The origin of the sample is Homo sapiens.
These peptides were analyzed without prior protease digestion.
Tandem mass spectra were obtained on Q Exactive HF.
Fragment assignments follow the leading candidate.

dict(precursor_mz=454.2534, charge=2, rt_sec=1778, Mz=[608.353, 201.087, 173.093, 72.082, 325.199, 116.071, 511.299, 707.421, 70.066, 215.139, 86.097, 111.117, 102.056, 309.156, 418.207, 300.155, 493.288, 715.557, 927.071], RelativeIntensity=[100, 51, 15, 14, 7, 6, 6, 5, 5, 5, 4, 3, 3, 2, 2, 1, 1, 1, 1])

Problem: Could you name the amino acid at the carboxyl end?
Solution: P (proline).

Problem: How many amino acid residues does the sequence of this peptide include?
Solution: Residue count: 9.

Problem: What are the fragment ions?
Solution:
116.071,y1 +P
511.299,y5
608.353,y6 +P
707.421,y7 +V
201.087,b2 +AE
300.155,b3 +V
173.093,a2
325.199,int. PAR
493.288,int. PARPA
70.066,imm(P)
72.082,imm(V)
102.056,imm(E)

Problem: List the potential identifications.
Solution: AEVPARPAP
Chance of being right: 99%

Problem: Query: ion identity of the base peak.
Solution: Peak at m/z 608.353, assigned y6: the last 6 residues (PARPAP), charge 1+.

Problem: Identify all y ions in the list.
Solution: y1, y5, y6 and y7.

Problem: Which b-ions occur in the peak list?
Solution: b2 and b3.

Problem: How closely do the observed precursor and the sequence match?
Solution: Theoretical m/z = 454.2534, thus error = -0.1 ppm.